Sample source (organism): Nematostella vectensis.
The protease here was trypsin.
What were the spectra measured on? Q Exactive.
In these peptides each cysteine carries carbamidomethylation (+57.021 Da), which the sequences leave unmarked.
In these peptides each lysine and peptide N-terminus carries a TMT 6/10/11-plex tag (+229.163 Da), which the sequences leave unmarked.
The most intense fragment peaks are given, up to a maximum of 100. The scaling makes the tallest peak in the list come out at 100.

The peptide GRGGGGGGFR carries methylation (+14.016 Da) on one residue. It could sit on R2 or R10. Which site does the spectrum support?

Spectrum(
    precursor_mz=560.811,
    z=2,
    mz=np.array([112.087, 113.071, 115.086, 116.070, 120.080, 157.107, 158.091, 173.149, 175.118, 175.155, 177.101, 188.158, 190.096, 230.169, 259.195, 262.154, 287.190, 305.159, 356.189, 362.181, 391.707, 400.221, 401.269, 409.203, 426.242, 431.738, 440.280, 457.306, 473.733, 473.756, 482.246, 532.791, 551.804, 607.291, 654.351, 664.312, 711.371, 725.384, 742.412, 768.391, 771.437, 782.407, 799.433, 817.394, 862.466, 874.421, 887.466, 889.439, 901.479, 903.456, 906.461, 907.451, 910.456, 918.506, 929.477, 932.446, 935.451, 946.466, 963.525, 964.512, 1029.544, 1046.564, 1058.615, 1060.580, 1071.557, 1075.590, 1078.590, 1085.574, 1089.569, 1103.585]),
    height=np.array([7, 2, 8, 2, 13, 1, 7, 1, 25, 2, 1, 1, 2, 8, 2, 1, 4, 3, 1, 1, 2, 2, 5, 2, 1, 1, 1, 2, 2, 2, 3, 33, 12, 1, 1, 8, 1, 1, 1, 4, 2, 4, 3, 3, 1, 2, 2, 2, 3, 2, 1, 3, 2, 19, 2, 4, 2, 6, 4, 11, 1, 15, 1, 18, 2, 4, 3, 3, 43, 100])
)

The site is R2, and the peptide is written GR[+14.0157]GGGGGGFR. y1 at 175.118, y8 at 664.312 and b8 at 799.433 can be matched with the modification on R2, but not with it on R10.

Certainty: 0.90
Fragment ions: 175.118 = y1 | 607.291 = y7 | 664.312 = y8 | 287.190 = b1 | 457.306 = b2 | 742.412 = b7 | 799.433 = b8 | 400.221 = b8^2+ | 473.756 = b9^2+ | 157.107 = y1-H2O | 158.091 = y1-NH3 | 305.159 = y2-NH3 | 362.181 = y3-NH3 | 409.203 = y9-NH3^2+ | 440.280 = b2-NH3 | 725.384 = b7-NH3 | 782.407 = b8-NH3 | 391.707 = b8-NH3^2+ | 929.477 = b9-NH3 | 259.195 = a1 | 771.437 = a8 | 551.804 = precursor-H2O^2+ | 112.087 = imm(R-NH3) | 120.080 = imm(F) | 230.169 = intact tag